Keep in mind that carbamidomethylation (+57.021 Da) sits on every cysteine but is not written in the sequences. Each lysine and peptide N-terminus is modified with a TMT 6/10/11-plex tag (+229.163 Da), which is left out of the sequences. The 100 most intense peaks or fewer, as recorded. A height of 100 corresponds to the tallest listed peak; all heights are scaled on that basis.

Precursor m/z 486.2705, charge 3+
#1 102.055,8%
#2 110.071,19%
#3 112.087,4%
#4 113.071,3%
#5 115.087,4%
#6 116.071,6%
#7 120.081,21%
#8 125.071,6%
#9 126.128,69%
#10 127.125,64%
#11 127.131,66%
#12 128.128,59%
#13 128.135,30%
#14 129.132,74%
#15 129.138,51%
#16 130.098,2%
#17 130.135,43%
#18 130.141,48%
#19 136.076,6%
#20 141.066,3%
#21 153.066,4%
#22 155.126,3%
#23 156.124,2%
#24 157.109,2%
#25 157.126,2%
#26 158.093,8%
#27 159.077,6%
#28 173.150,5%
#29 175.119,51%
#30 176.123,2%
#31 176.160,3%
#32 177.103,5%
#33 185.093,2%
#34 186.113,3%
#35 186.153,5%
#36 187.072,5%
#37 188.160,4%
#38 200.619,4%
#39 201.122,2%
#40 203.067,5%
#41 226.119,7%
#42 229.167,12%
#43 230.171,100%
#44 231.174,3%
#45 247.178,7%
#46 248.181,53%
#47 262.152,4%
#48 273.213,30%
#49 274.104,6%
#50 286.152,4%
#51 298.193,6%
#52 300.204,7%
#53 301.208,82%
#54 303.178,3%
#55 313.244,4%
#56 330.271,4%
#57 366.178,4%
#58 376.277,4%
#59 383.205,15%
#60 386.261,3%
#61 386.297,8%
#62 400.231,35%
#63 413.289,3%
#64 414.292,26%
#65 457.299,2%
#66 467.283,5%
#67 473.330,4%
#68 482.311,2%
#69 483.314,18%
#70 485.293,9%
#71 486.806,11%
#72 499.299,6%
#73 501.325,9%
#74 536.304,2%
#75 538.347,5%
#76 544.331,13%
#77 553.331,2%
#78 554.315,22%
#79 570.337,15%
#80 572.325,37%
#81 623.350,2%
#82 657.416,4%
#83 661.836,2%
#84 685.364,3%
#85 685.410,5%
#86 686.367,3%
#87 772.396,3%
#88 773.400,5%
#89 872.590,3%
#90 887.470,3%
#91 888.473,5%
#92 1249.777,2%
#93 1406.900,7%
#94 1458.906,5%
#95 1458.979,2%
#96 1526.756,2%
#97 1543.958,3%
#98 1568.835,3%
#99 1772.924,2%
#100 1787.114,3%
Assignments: imm. R-NH3 at 112.087; reporter at 126.128; reporter at 127.125; reporter at 127.131; reporter at 128.128; reporter at 128.135; reporter at 129.132; reporter at 129.138; reporter at 130.135; reporter at 130.141; y1-H2O at 157.109; y1-NH3 at 158.093; y1 at 175.119; y1 isotope at 176.123; y3^2+ at 200.619; y3^2+ isotope at 201.122; cleaved tag at 230.171; cleaved tag isotope at 231.174; a1 at 273.213; internal SDA at 274.104; y2-NH3 at 286.152; b1 at 301.208; y2 at 303.178; y3-NH3 at 383.205; y3 at 400.231; a3 at 457.299; b3-H2O at 467.283; y4 at 499.299; a4 at 544.331; b4-H2O at 554.315; y5 at 570.337; b4 at 572.325; a5 at 657.416; y6 at 685.364; b5 at 685.410; y7 at 772.396; b7 at 887.470
Peptide call: APSSLSDAVPQR [99%]
Modified residues: only the fixed ones | Monoisotopic mass: 1455.7884 Da | Share of listed intensity explained: 71% | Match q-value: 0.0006 | From protein: SURP and G-patch domain-containing protein 2 (SUGP2, Q8IX01) | Taxon: Homo sapiens | Measured neutral mass: 1455.790 Da | Residues whose order the peaks leave open: P2-S4

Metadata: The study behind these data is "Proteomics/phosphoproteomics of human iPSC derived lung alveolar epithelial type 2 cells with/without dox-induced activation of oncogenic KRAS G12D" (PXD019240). The origin of the sample is Homo sapiens. Sample conditions: strain: iPSC line with NKX2-1 GFP and SFTPC tdTomato reporters; material: iPSC-derived alveolar epithelial type 2 cells; genotype: doxycycline-inducible KRAS G12D in AAVS1; extract: whole proteome; tmt mix: doxycycline vs vehicle. Protein cleavage by trypsin. Mass spectrometer used: Q Exactive HF-X. Fragment peaks have been charge-reduced to 1+ wherever their charge could be determined.